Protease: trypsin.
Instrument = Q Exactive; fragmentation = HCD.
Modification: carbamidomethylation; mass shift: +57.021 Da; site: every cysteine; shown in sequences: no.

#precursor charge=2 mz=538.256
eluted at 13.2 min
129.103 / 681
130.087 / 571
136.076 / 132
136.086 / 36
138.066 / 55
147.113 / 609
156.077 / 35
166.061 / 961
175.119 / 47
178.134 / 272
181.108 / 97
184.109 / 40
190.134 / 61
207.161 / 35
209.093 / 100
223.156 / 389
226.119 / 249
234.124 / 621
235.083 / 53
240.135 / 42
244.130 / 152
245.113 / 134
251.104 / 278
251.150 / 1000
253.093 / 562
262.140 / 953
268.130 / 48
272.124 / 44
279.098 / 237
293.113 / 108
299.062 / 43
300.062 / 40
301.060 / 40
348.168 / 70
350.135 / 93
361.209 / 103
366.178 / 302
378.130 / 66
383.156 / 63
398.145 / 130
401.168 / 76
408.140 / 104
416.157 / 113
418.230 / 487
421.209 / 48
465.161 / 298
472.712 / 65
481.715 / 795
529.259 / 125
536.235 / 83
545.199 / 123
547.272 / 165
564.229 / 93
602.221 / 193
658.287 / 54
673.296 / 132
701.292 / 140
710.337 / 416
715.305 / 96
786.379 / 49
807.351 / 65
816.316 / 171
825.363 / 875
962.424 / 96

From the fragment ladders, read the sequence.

For precursor m/z 538.256 and charge 2+: neutral mass 1074.497 Da.

y ions read from the C-terminal end; the starting point is water plus a proton (19.018):
y1 147.113: +128.095 = K
y2 262.140: +115.027 = D
y3 361.209: +99.069 = V
y4 418.230: +57.021 = G
y5 547.272: +129.042 = E
y6 710.337: +163.065 = Y
y7 825.363: +115.026 = D
y8 962.424: +137.061 = H
Step from the final y ion to the whole peptide (MH+): 113.08 = L/I

The b series goes from the N-terminus, and its starting value is a proton (1.007):
b2 251.150: +250.143 = a gap, perhaps H + L/I
b3 366.178: +115.028 = D
b5 658.287: +292.109 = a gap, perhaps E + Y
b6 715.305: +57.018 = G
From the last b ion up to MH+ less water: 342.19 = a gap, perhaps R + W

Sequence matched: IHDYEGVDK (theoretical mass 1074.498 Da). The masses do not tell L from I, so that choice is not read from the ladders.

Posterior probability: 99%
Interpreted peaks: 129.10 y1-H2O, 130.09 y1-NH3, 136.08 imm Y, 147.11 y1, 223.16 a2, 244.13 y2-H2O, 245.11 y2-NH3, 251.10 internal DY-CO, 251.15 b2, 253.09 internal HD, 262.14 y2, 272.12 internal GVD, 279.10 internal DY, 293.11 internal YE, 348.17 b3-H2O, 350.14 internal YEG, 361.21 y3, 366.18 b3, 401.17 internal EGVD, 408.14 internal DYE, 416.16 internal HDY, 418.23 y4, 465.16 internal DYEG, 472.71 y8-H2O++, 481.72 y8++, 545.20 internal HDYE, 547.27 y5, 658.29 b5, 710.34 y6, 715.31 b6, 807.35 y7-H2O, 825.36 y7, 962.42 y8